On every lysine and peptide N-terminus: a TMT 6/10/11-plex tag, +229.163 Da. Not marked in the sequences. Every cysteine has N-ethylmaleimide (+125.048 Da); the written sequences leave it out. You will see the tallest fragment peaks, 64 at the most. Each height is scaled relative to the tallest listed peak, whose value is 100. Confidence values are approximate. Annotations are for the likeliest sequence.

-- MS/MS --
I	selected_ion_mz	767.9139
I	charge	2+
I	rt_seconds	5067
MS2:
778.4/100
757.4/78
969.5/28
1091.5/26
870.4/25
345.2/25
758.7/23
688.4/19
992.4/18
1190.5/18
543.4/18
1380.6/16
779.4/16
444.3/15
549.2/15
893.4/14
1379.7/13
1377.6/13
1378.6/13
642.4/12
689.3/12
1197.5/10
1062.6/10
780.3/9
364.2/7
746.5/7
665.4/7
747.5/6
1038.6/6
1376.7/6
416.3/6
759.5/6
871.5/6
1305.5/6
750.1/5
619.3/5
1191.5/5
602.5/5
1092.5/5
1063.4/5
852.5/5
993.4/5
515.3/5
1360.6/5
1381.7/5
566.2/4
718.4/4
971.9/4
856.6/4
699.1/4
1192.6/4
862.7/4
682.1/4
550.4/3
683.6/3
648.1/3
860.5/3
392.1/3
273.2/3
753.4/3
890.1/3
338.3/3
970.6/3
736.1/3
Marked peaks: 338.3 y2, 345.2 b1, 416.3 a2, 444.3 b2, 515.3 a3, 543.4 b3, 549.2 y3-NH3, 550.4 y3-NH3 13C, 566.2 y3, 642.4 b4, 665.4 y4, 757.4 b5, 758.7 precursor-H2O(2+), 778.4 y5, 779.4 y5 13C, 852.5 b6-H2O, 870.4 b6, 871.5 b6 13C, 893.4 y6, 969.5 b7, 970.6 b7 13C, 992.4 y7, 993.4 y7 13C, 1091.5 y8, 1092.5 y8 13C, 1190.5 y9, 1191.5 y9 13C, 1197.5 b8, 1360.6 b9
Best match: DVVVDLVCYR
Match confidence: 99%
Competing matches: none
Formula: C66[13C]4H112N15[15N]O20S
Precursor error: +4.5 ppm
Intensity explained: 69%
Backbone bonds with an ion: 9 of 9
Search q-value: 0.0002
Observed mass: 1533.813 Da
Order taken from the database: none

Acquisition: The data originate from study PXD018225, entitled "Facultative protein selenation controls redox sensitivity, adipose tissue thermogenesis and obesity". Sample organism: Mus musculus. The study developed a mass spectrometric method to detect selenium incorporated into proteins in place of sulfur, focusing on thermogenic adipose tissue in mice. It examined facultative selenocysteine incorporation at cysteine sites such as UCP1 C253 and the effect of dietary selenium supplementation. The proteins had been digested by trypsin. Fragment spectra were generated by CID and measured on LTQ Orbitrap Velos. Expect fragment mass errors of up to 0.5 m/z.